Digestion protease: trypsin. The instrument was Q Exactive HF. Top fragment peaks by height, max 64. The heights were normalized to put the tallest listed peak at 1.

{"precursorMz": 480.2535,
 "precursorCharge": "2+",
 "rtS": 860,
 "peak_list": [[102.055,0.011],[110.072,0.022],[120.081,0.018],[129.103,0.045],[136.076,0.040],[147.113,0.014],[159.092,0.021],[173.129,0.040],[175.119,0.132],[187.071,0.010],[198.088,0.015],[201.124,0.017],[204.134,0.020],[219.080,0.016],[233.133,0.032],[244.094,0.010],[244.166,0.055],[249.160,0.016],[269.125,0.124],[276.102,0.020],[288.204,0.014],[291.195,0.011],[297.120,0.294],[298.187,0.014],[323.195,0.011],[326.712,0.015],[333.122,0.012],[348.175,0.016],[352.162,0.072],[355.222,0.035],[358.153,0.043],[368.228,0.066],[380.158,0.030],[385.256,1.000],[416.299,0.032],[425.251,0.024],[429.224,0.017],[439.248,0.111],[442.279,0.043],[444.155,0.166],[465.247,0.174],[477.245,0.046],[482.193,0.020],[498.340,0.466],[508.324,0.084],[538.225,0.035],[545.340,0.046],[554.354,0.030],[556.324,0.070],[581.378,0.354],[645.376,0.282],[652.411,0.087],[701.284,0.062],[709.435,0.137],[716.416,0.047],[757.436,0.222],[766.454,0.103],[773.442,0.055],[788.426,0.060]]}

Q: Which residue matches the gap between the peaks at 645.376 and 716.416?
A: That is a gap of 71.040, so it matches alanine (A) (residue mass 71.037).

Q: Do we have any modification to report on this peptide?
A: The answer is yes: oxidation on M5.

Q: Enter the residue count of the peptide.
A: Number of residues: 9.

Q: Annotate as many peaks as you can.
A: 175.119 y1 | 288.204 y2 | 385.256 y3 | 498.340 y4 | 645.376 y5 | 323.195 y5(2+) | 716.416 y6 | 773.442 y7 | 187.071 b2 | 244.094 b3 | 368.228 y3-NH3 | 581.378 y5-CH4SO | 652.411 y6-CH4SO | 709.435 y7-CH4SO | 766.454 y8-CH4SO | 297.120 b4-H2O | 444.155 b5-H2O | 102.055 a1 | 219.080 AM[+15.9949] internal | 276.102 GAM[+15.9949] internal | 333.122 GGAM[+15.9949] internal

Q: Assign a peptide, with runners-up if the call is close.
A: EGGAM[+15.9949]IPIR - 99%

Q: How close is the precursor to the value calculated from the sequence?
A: +1.9 ppm, based on a calculated m/z of 480.2526.

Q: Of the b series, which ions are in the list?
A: b2 and b3.

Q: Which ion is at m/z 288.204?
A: The peak at m/z 288.204 is the ion y2, which here means the last 2 residues (IR), charge 1+.

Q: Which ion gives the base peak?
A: Assignment for m/z 385.256: y3, i.e. the last 3 residues (PIR), charge 1+.